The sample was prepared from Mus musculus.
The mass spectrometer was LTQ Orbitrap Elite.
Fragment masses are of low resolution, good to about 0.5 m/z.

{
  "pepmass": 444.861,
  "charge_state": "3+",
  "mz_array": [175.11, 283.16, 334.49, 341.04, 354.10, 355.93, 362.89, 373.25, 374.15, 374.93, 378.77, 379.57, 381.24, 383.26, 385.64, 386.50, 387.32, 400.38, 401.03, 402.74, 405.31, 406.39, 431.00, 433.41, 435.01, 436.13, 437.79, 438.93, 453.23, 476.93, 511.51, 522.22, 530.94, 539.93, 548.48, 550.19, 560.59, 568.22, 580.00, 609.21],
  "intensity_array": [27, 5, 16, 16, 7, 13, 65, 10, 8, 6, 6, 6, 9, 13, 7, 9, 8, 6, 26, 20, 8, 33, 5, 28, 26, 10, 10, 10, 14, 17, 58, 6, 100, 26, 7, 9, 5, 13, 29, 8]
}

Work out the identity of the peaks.
y1 +R 175.11, y3 +YD 453.23, y4 +D 568.22, y5^2 +R 362.89, y7^2 +ID 476.93, b3 +GRS(ph) 381.24, b5 +ID 609.21, b6^2 +R 383.26, b8^2 +DY 522.22, b9^2 +D 580.00, y4-18 550.19, y8-98^2 511.51, b3-98 283.16, b6-98^2 334.49, b9-98^2 530.94, parent-18^3 438.93

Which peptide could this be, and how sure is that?
GRS(ph)IDRDYDR
Reliability: high, 99%
Next best: none close

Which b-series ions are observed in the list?
b3, b5, b6, b8 and b9.